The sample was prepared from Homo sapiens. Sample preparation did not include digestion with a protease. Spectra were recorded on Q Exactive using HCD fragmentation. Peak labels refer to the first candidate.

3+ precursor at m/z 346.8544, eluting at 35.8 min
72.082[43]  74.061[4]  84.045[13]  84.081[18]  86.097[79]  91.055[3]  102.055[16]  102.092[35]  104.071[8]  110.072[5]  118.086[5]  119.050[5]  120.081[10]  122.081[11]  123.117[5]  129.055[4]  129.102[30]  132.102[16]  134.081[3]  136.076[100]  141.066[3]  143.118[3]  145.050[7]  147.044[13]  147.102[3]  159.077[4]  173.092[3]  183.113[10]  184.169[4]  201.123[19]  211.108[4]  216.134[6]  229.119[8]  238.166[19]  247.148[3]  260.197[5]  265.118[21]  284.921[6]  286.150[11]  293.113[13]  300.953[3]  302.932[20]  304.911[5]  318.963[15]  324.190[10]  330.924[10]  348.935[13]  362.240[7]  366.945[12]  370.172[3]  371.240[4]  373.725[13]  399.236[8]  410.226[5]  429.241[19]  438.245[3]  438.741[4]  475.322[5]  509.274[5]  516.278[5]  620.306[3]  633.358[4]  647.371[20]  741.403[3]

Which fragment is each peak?
imm. Y: 136.08
imm. L/I: 86.10
imm. V: 72.08
a2: 265.12
y6: 647.37
y4²⁺: 238.17
int(EV-CO): 201.12
y8-H2O²⁺: 429.24
imm. K-NH3: 84.08
y1: 132.10
imm. E: 102.06
y7²⁺: 373.73
b2: 293.11
imm. E-H2O: 84.05
y6²⁺: 324.19
int(EV): 229.12
int(SK): 216.13
y4: 475.32
y2: 260.20
int(EV-H2O): 211.11
y8²⁺: 438.25

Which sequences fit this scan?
{"YEVGDSKKL": "99%"}

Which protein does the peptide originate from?
Cold shock domain-containing protein E1 (CSDE1, O75534), residues 690 to 698.